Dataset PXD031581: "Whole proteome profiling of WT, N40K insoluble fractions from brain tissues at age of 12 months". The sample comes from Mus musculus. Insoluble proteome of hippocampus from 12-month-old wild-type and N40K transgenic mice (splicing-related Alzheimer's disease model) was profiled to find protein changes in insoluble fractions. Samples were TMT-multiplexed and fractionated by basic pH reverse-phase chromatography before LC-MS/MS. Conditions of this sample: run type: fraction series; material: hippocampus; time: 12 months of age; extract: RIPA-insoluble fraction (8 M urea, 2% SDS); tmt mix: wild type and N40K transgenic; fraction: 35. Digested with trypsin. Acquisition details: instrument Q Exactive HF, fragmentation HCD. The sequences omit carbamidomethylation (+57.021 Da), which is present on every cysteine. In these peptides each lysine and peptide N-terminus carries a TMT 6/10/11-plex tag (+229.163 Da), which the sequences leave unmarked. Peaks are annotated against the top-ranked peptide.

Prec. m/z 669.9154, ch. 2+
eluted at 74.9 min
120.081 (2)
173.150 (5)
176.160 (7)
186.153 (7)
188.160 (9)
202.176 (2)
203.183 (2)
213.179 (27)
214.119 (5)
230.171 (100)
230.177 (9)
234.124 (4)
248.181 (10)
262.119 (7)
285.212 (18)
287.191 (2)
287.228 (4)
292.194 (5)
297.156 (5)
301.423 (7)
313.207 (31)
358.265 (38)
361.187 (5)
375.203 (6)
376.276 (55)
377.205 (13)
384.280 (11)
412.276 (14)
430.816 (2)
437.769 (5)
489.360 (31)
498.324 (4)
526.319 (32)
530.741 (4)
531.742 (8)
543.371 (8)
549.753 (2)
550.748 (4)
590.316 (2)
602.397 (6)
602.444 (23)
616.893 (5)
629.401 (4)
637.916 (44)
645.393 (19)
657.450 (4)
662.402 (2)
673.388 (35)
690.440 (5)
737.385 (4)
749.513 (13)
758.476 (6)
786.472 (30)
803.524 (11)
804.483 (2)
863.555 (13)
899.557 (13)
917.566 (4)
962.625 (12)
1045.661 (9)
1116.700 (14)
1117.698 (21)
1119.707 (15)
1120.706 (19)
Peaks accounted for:
376.276	y1 +K
489.360	y2 +L
602.444	y3 +L
749.513	y4 +F
863.555	y5 +N
962.625	y6 +V
377.205	b1 +M[Oxidation]
590.316	b3 +VN
737.385	b4 +F
358.265	y1-H2O
412.276	b2-CH4SO
526.319	b3-CH4SO
673.388	b4-CH4SO
786.472	b5-CH4SO
899.557	b6-CH4SO
637.916	precursor-CH4SO^2
120.081	imm. F
230.171	cleaved tag
First choice: M[Oxidation]VNFLLK
Match confidence: 99%
Formula: C57[13C]8H109N11[15N]2O14S; Intensity explained: 56%; Cleavages seen: 6 of 6; Protein's organism: Mus musculus; Measured neutral mass: 1337.816 Da; Residues whose order the peaks leave open: none